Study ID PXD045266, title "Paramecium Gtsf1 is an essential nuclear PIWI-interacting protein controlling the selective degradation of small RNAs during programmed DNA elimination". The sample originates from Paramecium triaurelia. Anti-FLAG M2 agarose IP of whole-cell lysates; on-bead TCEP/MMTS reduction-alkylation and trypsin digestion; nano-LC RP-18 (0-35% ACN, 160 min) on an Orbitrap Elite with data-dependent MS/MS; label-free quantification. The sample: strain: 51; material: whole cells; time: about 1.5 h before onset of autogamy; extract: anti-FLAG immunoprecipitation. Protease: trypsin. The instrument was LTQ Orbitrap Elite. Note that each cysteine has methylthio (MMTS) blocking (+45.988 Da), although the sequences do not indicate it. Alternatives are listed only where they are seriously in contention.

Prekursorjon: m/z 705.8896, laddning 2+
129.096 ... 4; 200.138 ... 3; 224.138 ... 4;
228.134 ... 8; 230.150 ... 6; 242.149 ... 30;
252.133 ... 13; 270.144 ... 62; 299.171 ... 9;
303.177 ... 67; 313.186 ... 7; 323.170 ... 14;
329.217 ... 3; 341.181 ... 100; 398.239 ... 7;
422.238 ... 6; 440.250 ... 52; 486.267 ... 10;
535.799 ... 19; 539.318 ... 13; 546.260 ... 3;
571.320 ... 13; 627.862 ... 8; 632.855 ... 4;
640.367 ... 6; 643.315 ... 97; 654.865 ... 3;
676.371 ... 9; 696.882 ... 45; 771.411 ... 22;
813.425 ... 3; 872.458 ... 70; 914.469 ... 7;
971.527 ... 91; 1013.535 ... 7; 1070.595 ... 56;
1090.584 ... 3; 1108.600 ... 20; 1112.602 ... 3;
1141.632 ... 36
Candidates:
  [Acetyl]-NLAVVTKPGADQR (75%)
Peak assignments: 230.150 is internal TK, 242.149 is a2, 252.133 is b2-H2O, 270.144 is b2, 303.177 is y2, 313.186 is a3, 323.170 is b3-H2O, 329.217 is internal VTK, 341.181 is b3, 422.238 is b4-H2O, 440.250 is b4, 486.267 is y9^2+, 535.799 is y10^2+, 539.318 is b5, 546.260 is y5, 571.320 is y11^2+, 627.862 is y12^2+, 640.367 is b6, 643.315 is y6, 696.882 is prec-H2O^2+, 771.411 is y7, 872.458 is y8, 971.527 is y9, 1070.595 is y10, 1090.584 is b11-H2O, 1108.600 is b11, 1141.632 is y11